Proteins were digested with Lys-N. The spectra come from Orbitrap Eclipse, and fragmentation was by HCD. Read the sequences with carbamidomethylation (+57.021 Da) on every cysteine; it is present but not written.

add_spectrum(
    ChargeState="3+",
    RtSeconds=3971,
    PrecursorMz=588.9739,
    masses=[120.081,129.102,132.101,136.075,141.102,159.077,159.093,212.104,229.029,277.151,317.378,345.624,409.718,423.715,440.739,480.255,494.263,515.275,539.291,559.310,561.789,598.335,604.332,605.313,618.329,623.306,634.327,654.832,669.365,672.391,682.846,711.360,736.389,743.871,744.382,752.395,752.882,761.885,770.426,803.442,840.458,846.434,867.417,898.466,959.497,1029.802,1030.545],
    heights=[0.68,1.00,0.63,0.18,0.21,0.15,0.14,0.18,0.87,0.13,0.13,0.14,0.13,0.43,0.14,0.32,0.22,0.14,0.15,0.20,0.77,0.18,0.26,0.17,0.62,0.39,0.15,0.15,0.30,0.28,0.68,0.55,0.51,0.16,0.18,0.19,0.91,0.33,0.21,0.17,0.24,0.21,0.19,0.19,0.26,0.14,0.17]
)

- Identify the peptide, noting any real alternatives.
  KPVICATQMLESM(ox)IK
Reliability: 0.99

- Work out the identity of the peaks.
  {"129.102": "y1-H2O", "736.389": "y6", "623.306": "y5", "669.365": "b6", "672.391": "y6-CH4SO", "494.263": "y4", "770.426": "b7", "559.310": "y5-CH4SO", "898.466": "b8", "867.417": "y7", "598.335": "b5", "440.739": "b8-H2O++", "515.275": "b9++"}

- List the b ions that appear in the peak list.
  b5, b6, b7, b8 and b9.

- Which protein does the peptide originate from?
  Pyruvate kinase PKM (PKM, P14618), residues 322 to 336.

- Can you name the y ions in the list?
  y4, y5, y6 and y7.